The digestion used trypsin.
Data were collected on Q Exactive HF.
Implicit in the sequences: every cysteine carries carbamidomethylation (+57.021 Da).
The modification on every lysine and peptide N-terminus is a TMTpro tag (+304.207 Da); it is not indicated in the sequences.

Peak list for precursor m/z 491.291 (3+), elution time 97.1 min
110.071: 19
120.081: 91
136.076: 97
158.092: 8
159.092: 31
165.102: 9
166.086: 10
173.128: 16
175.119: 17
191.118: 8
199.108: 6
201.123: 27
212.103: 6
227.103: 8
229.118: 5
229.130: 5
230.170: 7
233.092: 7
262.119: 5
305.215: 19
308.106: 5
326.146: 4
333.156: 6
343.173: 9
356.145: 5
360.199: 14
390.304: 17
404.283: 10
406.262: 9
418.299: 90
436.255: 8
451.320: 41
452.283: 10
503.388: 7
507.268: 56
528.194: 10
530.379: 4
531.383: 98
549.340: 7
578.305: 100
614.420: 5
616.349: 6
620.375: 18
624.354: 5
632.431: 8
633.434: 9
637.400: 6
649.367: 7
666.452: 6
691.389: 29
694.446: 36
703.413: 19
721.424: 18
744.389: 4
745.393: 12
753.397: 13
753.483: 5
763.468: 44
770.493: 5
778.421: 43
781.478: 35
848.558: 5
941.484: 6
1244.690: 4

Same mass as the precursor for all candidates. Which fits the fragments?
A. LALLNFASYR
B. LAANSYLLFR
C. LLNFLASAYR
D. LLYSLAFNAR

Chosen: D (LLYSLAFNAR).

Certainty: very high
Assignments:
m/z 120.081: imm. F
m/z 136.076: imm. Y
m/z 158.092: y1-NH3
m/z 173.128: int SL-CO
m/z 175.119: y1
m/z 201.123: int SL
m/z 229.130: y2-NH3
m/z 262.119: int FN
m/z 305.215: cleaved tag
m/z 333.156: int AFN
m/z 343.173: y3-NH3
m/z 360.199: y3
m/z 390.304: a1
m/z 418.299: b1
m/z 503.388: a2
m/z 507.268: y4
m/z 531.383: b2
m/z 578.305: y5
m/z 666.452: a3
m/z 691.389: y6
m/z 694.446: b3
m/z 753.483: a4
m/z 763.468: b4-H2O
m/z 778.421: y7
m/z 781.478: b4
m/z 941.484: y8